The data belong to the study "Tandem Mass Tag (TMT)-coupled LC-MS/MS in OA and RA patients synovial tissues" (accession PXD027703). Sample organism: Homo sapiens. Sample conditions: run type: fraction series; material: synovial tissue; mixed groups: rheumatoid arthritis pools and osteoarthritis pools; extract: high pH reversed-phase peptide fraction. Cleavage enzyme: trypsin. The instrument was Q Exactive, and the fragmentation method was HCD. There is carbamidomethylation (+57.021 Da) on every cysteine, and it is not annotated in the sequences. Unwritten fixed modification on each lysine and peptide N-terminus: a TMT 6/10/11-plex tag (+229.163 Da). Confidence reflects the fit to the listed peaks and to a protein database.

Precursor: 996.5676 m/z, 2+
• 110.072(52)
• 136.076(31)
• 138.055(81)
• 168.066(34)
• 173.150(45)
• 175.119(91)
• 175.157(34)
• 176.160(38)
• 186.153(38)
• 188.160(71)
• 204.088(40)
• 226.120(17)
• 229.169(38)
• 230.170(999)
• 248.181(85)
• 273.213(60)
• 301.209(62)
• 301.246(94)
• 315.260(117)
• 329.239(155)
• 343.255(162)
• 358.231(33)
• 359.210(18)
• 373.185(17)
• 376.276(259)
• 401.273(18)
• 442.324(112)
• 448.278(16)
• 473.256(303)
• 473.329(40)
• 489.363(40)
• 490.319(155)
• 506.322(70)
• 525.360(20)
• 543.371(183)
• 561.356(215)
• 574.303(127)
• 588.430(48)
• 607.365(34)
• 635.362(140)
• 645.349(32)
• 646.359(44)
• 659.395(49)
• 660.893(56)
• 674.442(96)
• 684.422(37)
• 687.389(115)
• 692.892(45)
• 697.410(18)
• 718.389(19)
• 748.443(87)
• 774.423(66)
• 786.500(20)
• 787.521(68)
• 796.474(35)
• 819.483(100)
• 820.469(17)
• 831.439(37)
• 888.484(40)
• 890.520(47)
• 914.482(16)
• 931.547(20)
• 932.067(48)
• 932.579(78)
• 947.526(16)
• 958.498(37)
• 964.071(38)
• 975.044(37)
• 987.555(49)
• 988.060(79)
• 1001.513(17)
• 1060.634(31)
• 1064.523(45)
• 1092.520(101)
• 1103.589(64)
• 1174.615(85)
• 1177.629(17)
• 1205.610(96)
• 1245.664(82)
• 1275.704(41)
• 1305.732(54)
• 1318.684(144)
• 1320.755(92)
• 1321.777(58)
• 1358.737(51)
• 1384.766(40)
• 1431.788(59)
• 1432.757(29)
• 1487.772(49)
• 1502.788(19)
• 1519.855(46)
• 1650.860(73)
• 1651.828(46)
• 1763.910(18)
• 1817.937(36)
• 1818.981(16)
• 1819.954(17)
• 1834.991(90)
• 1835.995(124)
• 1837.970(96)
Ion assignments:
cleaved tag: 230.170
a1: 273.213
b1: 301.209
b2: 358.231
y1: 376.276
b3: 473.256
y2: 490.319
y3: 561.356
b4: 574.303
a5: 659.395
y4: 674.442
b5: 687.389
b6: 774.423
y5: 787.521
b7: 831.439
b8-H2O: 914.482
prec-H2O 2+: 987.555
prec-NH3 2+: 988.060
y7: 1060.634
a9: 1064.523
b9: 1092.520
b10: 1205.610
y10: 1305.732
b11: 1318.684
b12: 1431.788
b13: 1502.788
y12: 1519.855
Peptide call: AGDTLSGTCLLIANK
Assignment confidence: confident
Chemical formula: C80[13C]8H152N20[15N]2O27S; Monoisotopic mass: 1991.1127 Da; Intensity explained: 46%; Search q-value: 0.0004; Protein: Histone-arginine methyltransferase CARM1 (CARM1, Q86X55); Order taken from the database: none
Probably co-isolated: IYELAAGGTAVGTGLNTR, 2+, precursor 997.05. Ions: y1 175.119, b3 635.362, y7 718.389, b4 748.443, b5 819.483, y9 888.484, b6 890.520, y13 1174.615, y15 1358.737, y16 1487.772, b17 1818.981